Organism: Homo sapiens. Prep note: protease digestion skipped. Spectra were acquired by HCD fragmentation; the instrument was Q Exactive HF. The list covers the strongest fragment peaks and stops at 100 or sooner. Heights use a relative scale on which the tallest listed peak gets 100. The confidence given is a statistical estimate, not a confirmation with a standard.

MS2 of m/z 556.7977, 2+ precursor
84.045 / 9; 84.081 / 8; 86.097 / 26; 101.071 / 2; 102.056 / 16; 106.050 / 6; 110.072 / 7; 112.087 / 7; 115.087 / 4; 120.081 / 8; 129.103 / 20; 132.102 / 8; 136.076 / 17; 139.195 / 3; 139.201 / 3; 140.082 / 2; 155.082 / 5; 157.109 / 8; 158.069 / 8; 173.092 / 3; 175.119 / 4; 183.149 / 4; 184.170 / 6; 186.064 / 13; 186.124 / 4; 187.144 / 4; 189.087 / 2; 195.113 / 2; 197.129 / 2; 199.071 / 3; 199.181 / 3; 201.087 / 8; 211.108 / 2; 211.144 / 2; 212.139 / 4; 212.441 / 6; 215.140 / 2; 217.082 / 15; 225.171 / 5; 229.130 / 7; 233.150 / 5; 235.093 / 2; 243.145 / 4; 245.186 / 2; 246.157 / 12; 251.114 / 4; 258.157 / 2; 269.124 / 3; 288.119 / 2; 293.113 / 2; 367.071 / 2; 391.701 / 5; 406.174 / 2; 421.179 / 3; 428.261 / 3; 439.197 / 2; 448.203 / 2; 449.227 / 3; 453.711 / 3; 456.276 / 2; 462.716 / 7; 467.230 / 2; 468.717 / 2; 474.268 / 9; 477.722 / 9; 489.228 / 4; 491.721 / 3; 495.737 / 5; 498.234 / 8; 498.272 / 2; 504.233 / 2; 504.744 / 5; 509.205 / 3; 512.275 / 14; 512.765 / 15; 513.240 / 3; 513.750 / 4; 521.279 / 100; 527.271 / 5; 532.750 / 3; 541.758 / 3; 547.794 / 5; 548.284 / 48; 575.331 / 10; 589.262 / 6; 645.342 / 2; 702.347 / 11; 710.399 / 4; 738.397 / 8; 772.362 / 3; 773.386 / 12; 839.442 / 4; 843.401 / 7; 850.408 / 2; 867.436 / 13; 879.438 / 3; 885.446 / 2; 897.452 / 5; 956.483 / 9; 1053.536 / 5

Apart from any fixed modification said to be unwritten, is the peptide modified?
No, there is none to report.

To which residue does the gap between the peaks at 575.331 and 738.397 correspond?
Measured gap 163.066 versus residue mass 163.063: a match to tyrosine (Y).

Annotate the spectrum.
246.16 -> y2, 772.36 -> y6, 843.40 -> y7, 956.48 -> y8, 428.26 -> b4, 575.33 -> b5, 738.40 -> b6, 867.44 -> b7, 512.28 -> b8^2+, 229.13 -> y2-17, 850.41 -> b7-17, 710.40 -> a6, 839.44 -> a7, 547.79 -> prec-18^2+, 548.28 -> prec-17^2+, 84.05 -> immonium E-18, 86.10 -> immonium L/I, 102.06 -> immonium E, 112.09 -> immonium R-17, 120.08 -> immonium F, 136.08 -> immonium Y

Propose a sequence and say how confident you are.
RLASFYERA, probability 99%